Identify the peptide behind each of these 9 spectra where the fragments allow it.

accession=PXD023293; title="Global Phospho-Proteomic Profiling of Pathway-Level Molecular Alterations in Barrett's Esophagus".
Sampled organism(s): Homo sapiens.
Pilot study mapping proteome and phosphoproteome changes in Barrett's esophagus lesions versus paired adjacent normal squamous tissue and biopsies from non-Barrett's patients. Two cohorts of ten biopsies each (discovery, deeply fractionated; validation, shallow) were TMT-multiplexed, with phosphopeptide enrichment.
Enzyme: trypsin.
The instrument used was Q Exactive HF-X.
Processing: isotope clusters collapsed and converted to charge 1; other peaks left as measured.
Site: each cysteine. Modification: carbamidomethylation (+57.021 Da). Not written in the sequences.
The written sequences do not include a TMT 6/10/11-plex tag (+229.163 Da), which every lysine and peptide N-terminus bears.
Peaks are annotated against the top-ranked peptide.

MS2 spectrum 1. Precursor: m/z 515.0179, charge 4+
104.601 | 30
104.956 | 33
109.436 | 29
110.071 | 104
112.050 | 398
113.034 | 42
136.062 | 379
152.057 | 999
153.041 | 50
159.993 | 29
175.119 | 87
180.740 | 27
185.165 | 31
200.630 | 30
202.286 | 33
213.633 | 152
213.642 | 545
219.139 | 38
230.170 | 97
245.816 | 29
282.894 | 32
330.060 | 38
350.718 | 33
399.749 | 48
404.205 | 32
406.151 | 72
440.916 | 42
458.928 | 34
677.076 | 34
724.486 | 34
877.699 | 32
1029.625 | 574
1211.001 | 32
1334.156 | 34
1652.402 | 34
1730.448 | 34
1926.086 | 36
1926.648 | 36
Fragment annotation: none
Match: no peptide assigned

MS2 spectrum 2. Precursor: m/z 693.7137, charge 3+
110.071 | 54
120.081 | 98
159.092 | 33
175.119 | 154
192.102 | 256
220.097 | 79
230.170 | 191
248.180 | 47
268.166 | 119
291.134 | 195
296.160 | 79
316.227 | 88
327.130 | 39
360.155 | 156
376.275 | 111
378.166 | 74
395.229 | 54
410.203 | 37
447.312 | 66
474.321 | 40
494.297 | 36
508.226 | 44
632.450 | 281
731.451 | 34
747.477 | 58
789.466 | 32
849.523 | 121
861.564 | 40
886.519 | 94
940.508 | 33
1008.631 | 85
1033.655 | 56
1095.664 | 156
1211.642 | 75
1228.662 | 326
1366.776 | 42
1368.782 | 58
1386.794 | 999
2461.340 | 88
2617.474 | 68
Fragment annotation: none
Match: unassigned

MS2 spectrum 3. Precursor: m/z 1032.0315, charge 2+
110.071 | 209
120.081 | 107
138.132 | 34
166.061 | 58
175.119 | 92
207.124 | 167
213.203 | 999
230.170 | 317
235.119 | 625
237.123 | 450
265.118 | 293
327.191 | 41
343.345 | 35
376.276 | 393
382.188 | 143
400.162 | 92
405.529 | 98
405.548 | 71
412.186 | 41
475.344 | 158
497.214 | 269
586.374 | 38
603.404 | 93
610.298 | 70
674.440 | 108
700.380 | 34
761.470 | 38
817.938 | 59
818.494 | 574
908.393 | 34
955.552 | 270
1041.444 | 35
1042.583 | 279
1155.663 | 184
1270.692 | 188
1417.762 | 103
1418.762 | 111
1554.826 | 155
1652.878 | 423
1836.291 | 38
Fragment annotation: none
Match: no confident match

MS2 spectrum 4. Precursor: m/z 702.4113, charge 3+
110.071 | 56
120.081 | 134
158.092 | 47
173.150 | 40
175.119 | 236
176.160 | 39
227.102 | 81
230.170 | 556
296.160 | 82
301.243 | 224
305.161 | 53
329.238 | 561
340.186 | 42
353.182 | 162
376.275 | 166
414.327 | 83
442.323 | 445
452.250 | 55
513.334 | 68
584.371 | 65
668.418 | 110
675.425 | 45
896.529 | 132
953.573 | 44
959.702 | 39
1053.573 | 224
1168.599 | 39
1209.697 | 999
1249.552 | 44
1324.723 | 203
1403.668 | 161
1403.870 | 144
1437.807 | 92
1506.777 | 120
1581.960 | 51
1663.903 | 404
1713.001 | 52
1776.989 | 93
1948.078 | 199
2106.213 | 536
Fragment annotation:
y9: 1209.697
b1: 329.238
tag ion: 230.170
b2: 442.323
y1: 175.119
a1: 301.243
immonium F: 120.081
b4: 668.418
a2: 414.327
internal PE: 227.102
y2-17: 305.161
y1-17: 158.092
internal IPE: 340.186
Match: VIPELNGKLTGMAFR selected as M+1 [doubtful]

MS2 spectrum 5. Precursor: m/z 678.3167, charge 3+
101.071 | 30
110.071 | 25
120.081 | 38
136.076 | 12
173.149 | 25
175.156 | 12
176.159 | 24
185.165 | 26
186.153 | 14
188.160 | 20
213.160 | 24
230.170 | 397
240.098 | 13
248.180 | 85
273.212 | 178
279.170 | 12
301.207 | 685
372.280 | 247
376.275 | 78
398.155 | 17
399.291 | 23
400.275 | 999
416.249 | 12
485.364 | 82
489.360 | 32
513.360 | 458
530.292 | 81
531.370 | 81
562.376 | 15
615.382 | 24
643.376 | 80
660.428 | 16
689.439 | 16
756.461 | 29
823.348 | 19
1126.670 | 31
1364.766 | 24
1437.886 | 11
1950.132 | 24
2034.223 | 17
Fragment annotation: none
Match: none found

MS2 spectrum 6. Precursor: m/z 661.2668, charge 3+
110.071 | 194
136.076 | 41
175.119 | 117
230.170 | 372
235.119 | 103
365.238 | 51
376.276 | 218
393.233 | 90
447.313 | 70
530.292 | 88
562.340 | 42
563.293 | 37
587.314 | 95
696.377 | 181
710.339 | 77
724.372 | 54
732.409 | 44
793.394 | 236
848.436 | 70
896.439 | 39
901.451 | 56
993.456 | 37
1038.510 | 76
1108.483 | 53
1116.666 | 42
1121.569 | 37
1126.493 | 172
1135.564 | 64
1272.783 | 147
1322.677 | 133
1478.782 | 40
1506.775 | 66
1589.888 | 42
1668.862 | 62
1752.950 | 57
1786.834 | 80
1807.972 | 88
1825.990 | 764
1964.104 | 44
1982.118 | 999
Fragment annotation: none
Match: none found

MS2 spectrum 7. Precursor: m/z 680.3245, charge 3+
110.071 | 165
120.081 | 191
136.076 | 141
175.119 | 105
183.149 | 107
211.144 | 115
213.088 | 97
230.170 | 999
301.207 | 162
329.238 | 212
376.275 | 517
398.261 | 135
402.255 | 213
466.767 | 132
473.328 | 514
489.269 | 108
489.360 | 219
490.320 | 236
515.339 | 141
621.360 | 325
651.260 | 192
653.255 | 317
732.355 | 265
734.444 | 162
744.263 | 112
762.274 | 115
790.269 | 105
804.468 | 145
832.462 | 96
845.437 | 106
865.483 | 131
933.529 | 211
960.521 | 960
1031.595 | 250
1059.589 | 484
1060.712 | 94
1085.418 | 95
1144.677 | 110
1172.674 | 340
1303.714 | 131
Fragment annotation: none
Match: not identified

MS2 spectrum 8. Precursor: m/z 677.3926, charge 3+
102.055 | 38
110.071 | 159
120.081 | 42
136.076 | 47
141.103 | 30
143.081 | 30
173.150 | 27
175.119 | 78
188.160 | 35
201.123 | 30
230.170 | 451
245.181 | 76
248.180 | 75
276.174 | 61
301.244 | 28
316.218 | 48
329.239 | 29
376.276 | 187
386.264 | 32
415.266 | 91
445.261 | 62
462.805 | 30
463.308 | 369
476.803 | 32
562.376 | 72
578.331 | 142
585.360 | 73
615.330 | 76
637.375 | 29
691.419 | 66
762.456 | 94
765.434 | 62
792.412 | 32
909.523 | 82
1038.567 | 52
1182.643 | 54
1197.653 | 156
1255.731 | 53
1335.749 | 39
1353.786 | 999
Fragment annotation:
tag ion: 230.170
y2: 463.308
y1: 376.276
immonium H: 110.071
b7: 1197.653
y3: 562.376
b8-18: 1335.749
Match: SSHKDSPRDVSK [tentative]

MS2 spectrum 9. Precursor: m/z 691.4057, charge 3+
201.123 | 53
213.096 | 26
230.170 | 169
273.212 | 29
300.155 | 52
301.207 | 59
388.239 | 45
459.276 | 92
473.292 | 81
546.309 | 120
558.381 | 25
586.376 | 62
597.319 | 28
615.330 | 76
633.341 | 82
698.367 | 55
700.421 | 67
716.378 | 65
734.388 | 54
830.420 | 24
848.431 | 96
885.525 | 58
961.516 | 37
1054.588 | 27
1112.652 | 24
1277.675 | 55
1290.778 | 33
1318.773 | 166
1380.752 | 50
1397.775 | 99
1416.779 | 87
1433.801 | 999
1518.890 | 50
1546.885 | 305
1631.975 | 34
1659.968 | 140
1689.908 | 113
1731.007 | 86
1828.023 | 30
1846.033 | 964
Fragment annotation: none
Match: unidentified